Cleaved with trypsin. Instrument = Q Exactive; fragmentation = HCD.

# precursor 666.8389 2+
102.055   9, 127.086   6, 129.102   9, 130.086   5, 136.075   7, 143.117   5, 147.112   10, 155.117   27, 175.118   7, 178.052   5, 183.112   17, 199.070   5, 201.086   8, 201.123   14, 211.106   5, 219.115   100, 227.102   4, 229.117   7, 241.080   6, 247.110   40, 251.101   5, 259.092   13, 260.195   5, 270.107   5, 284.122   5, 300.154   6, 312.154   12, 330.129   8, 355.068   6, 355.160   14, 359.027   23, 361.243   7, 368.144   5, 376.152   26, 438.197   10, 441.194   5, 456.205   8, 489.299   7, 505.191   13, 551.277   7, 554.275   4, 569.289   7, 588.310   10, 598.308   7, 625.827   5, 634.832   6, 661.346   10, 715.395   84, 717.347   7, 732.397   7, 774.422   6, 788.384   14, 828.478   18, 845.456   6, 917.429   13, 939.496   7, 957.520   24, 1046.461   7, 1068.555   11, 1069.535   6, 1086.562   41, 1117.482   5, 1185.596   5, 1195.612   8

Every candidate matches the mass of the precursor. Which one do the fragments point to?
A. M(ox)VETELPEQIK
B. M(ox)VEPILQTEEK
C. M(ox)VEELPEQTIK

Answer: C
Series b and y, matched ions: 6 for A, 5 for B and 11 for C.

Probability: 99%
Explained peaks: 102.055 = Imm-E | 129.102 = y1-H2O | 130.086 = y1-NH3 | 147.112 = y1 | 183.112 = b2-CH4SO | 201.123 = VE-CO internal | 211.106 = VE-H2O internal | 219.115 = a2 | 227.102 = PE internal | 229.117 = VE internal | 241.080 = EE-H2O internal | 247.110 = b2 | 259.092 = EE internal | 260.195 = y2 | 312.154 = b3-CH4SO | 355.160 = PEQ internal | 361.243 = y3 | 376.152 = b3 | 441.194 = b4-CH4SO | 456.205 = PEQT internal | 489.299 = y4 | 505.191 = b4 | 569.289 = PEQTI internal | 634.832 = precursor-CH4SO(2+) | 715.395 = y6 | 828.478 = y7 | 957.520 = y8 | 1068.555 = y9-H2O | 1069.535 = y9-NH3 | 1086.562 = y9